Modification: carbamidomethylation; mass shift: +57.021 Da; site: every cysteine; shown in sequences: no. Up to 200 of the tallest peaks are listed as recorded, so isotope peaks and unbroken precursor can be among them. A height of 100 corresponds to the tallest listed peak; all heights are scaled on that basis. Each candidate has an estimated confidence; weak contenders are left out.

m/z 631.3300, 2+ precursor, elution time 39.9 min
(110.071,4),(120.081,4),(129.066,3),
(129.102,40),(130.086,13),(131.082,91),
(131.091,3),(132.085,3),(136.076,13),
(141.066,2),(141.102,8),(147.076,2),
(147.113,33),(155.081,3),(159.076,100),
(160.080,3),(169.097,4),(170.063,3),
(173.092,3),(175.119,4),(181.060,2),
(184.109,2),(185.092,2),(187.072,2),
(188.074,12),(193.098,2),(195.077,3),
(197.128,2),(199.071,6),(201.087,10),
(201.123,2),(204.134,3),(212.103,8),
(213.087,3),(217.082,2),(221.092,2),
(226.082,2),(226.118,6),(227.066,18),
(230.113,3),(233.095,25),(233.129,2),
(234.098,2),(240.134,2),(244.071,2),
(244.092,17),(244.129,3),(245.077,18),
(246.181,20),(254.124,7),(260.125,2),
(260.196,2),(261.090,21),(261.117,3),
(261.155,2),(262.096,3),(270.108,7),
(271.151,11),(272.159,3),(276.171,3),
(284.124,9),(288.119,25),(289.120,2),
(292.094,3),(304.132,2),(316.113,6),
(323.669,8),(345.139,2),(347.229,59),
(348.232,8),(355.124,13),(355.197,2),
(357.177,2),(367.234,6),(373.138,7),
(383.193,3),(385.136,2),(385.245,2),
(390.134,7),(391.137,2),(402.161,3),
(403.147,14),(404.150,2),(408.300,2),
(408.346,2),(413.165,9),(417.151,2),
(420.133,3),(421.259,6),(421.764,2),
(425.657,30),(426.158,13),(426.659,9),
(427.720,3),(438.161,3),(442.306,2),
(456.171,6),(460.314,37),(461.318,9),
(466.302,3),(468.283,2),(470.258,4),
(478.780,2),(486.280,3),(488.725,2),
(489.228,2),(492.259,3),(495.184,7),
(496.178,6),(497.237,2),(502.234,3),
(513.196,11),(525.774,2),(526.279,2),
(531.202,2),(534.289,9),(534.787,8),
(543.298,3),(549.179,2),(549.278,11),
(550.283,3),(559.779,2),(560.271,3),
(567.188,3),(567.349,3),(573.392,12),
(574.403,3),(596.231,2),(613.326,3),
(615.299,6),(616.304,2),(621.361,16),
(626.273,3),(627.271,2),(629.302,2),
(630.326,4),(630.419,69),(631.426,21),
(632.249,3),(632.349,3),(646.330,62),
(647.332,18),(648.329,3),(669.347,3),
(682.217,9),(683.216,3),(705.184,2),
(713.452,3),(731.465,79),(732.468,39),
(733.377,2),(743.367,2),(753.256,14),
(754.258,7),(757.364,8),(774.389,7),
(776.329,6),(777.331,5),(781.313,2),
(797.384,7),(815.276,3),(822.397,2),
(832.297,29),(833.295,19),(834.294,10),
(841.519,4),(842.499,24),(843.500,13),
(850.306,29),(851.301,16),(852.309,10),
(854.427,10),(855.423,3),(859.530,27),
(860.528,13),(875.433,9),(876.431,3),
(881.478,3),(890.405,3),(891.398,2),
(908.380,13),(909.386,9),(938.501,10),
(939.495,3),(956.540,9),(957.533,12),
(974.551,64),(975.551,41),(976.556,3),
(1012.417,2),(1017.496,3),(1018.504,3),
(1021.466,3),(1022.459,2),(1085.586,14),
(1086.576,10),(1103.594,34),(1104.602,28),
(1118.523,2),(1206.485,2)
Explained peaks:
m/z 147.113: y1 +K
m/z 246.181: y2 +V
m/z 347.229: y3 +T
m/z 460.314: y4 +L
m/z 573.392: y5 +L
m/z 731.465: y7 +TG
m/z 859.530: y8 +Q
m/z 974.551: y9 +D
m/z 1103.594: y10 +E
m/z 159.076: b2 +SA
m/z 288.119: b3 +E
m/z 403.147: b4 +D
m/z 531.202: b5 +Q
m/z 129.102: y1-18
m/z 130.086: y1-17
m/z 442.306: y4-18
m/z 713.452: y7-18
m/z 841.519: y8-18
m/z 842.499: y8-17
m/z 421.259: y8-18^2
m/z 956.540: y9-18
m/z 957.533: y9-17
m/z 1085.586: y10-18
m/z 1086.576: y10-17
m/z 543.298: y10-18^2
m/z 141.066: b2-18
m/z 270.108: b3-18
m/z 385.136: b4-18
m/z 513.196: b5-18
m/z 131.082: a2
m/z 260.125: a3
m/z 173.092: internal AE-28
m/z 201.087: internal AE
m/z 201.123: internal TV
m/z 212.103: internal QT-18
m/z 217.082: internal ED-28
m/z 227.066: internal ED-18
m/z 230.113: internal QT
m/z 244.092: internal DQ
m/z 245.077: internal ED
m/z 272.159: internal TGL
m/z 316.113: internal AED
m/z 345.139: internal DQT
m/z 355.124: internal EDQ-18
m/z 373.138: internal EDQ
m/z 385.245: internal TGLL
m/z 402.161: internal DQTG
m/z 131.091: y1-17 M+1
m/z 132.085: a2 M+1
m/z 160.080: b2 M+1
m/z 289.120: b3 M+1
m/z 348.232: y3 M+1
m/z 404.150: b4 M+1
m/z 421.764: y8-18^2 M+1
m/z 461.318: y4 M+1
m/z 732.468: y7 M+1
m/z 843.500: y8-17 M+1
m/z 860.528: y8 M+1
m/z 975.551: y9 M+1
m/z 976.556: y9 M+2
m/z 1104.602: y10 M+1
First choice: SAEDQTGLLTVK (confidence 90%)
Modified residues: none; Calculated mass: 1260.6561 Da; Precursor error: -8.5 ppm; Intensity explained: 54%; Source protein: Zinc finger protein with KRAB and SCAN domains 4 (ZKSCAN4, Q969J2); Location: 15-26; Taxon: Homo sapiens; Residues the ladder does not order: S1-A2, T6-G7

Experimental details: Organism: Homo sapiens. The method of fragmentation was HCD.